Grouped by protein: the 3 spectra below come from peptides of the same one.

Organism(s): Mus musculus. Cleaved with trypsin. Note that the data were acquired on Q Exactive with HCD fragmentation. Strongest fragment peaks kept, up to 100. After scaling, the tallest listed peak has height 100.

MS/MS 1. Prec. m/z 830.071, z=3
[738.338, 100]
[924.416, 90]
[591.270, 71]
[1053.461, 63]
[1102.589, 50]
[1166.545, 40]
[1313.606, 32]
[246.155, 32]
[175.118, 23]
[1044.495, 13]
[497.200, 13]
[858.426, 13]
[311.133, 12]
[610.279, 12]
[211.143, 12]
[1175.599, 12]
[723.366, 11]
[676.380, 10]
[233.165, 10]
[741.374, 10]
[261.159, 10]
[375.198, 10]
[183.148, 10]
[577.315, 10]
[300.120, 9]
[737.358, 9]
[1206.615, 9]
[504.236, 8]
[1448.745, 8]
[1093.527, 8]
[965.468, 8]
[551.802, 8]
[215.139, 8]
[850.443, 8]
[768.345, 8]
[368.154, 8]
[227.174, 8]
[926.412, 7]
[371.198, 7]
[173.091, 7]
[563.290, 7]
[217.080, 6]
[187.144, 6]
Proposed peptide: EAQGEILYSALFLEWFSEEAR 0.99
Peak labels:
173.09: a2
175.12: y1
217.08: int(SE)
227.17: int(IL)
233.17: int(LF-CO)
246.16: y2
261.16: int(LF)
311.13: b3-H2O
368.15: b4-H2O
375.20: y3
497.20: b5-H2O
504.24: y4
591.27: y5
610.28: b6-H2O
723.37: b7-H2O
738.34: y6
741.37: b7
924.42: y7
1044.50: b10-H2O
1053.46: y8
1166.55: y9
1175.60: b11
1313.61: y10

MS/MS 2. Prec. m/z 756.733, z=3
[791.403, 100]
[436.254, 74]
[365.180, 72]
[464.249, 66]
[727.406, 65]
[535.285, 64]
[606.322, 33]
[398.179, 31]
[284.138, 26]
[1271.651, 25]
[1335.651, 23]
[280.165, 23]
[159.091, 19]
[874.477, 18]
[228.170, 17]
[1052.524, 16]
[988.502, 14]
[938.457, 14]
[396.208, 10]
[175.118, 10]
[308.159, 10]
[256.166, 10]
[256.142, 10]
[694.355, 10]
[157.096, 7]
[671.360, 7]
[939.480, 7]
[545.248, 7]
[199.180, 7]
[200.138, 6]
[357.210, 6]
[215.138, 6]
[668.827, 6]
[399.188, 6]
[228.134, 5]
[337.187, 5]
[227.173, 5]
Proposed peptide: (pyro)-QPVGVAAIITPWNFPSAM(ox)ITR 0.99
Peak labels:
157.10: int(VG)
159.09: imm W
175.12: y1
199.18: int(II-CO)
215.14: int(IT)
227.17: int(II)
228.13: int(GVA)
256.14: int(PW-CO)
256.17: int(VGV)
280.17: a3
284.14: int(PW)
308.16: b3
337.19: a4
365.18: b4
396.21: y7^2
398.18: int(PWN)
436.25: a5
464.25: b5
535.29: b6
545.25: int(PWNF)
606.32: b7
694.36: y6
727.41: y7-CH4SO
791.40: y7
874.48: y8-CH4SO
1052.52: y9
1271.65: y11-CH4SO
1335.65: y11

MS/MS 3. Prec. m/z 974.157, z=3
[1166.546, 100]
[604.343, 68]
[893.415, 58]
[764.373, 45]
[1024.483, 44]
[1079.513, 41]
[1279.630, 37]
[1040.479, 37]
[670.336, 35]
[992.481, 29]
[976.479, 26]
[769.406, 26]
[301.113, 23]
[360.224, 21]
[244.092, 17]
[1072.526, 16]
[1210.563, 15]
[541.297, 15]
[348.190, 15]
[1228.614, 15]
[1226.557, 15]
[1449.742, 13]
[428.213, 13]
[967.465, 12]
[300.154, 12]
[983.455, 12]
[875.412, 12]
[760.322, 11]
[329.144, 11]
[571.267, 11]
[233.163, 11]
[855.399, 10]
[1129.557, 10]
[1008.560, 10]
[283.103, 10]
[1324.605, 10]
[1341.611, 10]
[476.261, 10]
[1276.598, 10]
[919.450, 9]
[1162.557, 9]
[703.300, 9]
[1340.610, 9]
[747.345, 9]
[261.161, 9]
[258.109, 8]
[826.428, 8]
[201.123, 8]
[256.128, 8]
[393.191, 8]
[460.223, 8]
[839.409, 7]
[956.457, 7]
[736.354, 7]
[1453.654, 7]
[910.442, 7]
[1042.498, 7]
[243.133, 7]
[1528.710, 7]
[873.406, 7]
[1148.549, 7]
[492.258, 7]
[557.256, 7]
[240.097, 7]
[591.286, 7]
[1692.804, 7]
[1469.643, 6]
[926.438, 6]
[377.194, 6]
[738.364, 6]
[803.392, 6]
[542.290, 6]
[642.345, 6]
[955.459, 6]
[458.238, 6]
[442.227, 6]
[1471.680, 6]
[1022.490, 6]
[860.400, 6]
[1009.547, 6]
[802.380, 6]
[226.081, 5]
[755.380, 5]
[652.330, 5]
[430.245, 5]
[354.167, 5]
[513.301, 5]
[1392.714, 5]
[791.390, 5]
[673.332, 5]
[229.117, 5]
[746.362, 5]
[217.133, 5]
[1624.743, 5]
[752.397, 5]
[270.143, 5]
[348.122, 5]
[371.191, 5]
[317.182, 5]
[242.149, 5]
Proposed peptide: VAEQLEVGM(ox)VGVNEGLISSVEC(cam)PFGGVK 0.99
Peak labels:
201.12: int(IS)
226.08: int(NE-H2O)
229.12: int(EV)
240.10: int(EQ-H2O)
242.15: int(QL)
243.13: int(LE)
244.09: int(NE)
258.11: int(EQ)
283.10: int(NEG-H2O)
300.15: b3
301.11: int(NEG)
329.14: int(AEQ)
360.22: y4
371.19: int(EQL)
428.21: b4
442.23: int(AEQL)
458.24: int(PFGGV)
513.30: a5
541.30: b5
604.34: y6
642.35: a6
652.33: b6-H2O
670.34: b6
747.35: y7-NH3
764.37: y7
769.41: b7
826.43: b8
875.41: y8-H2O
893.42: y8
955.46: b9-H2O
992.48: y9
1072.53: b10
1079.51: y10
1129.56: b11
1148.55: y11-H2O
1166.55: y11
1228.61: b12
1279.63: y12
1392.71: y13
1449.74: y14
1528.71: b15
1692.80: y16
Probable second peptide in the scan: LFSM(ox)ENWGGATFDVAMR (2+), giving b2 261.16, b3 348.19, y3 377.19, y4 476.26, y5 591.29, y7 839.41, y8 910.44, y9 967.47, y10 1024.48, y11 1210.56, y12 1324.61, y13 1453.65

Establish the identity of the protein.
Succinate-semialdehyde dehydrogenase, mitochondrial (Aldh5a1, Q8BWF0).

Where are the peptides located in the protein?
EAQGEILYSALFLEWFSEEAR (140-160), QPVGVAAIITPWNFPSAMITR (181-201), VAEQLEVGMVGVNEGLISSVECPFGGVK (469-496).

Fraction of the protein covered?
The peptides include 70 of the 523 residues of the protein (13%).